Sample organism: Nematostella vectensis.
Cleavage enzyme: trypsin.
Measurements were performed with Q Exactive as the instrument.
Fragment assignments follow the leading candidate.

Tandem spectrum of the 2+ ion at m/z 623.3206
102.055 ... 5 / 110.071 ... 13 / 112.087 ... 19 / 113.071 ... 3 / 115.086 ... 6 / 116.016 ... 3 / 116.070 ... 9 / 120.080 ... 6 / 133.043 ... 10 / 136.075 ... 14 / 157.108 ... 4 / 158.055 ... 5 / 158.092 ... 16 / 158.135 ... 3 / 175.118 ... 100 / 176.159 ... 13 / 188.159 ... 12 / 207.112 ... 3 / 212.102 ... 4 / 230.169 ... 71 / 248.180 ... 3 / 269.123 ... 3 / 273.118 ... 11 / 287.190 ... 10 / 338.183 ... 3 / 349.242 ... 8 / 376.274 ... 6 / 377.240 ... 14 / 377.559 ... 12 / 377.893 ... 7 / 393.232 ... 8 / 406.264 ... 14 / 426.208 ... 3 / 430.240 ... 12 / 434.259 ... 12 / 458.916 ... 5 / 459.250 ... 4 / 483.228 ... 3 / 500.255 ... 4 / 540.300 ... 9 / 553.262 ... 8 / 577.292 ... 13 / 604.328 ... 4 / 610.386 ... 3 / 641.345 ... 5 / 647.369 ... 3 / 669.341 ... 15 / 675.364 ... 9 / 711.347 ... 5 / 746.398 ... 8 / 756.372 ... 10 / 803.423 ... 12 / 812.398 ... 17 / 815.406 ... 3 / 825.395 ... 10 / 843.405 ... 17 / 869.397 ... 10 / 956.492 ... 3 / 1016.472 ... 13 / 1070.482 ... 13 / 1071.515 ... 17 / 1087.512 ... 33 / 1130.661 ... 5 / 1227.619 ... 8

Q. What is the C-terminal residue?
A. Arginine, i.e. R.

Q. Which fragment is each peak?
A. 175.118 is y1 +R; 577.292 is y5; 869.397 is y7 +YE; 377.240 is b1 +[TMT6plex]-F; 540.300 is b2 +Y; 669.341 is b3 +E; 756.372 is b4 +S; 843.405 is b5 +S; 956.492 is b6 +L; 1071.515 is b7 +D; 157.108 is y1-18; 158.092 is y1-17; 273.118 is y2-17; 825.395 is b5-18; 349.242 is a1; 641.345 is a3; 815.406 is a5; 102.055 is immonium E; 112.087 is immonium R-17; 120.080 is immonium F; 136.075 is immonium Y; 230.169 is tag ion

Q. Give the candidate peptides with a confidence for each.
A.
  [TMT6plex]-FYESSLDR (99%)

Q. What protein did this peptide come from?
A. Tetratricopeptide repeat protein 21A/21B fourth ARM domain-containing protein (NEMVEDRAFT_v1g173010, A7SPW8), residues 472 to 479.

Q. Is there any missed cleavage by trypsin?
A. No missed sites.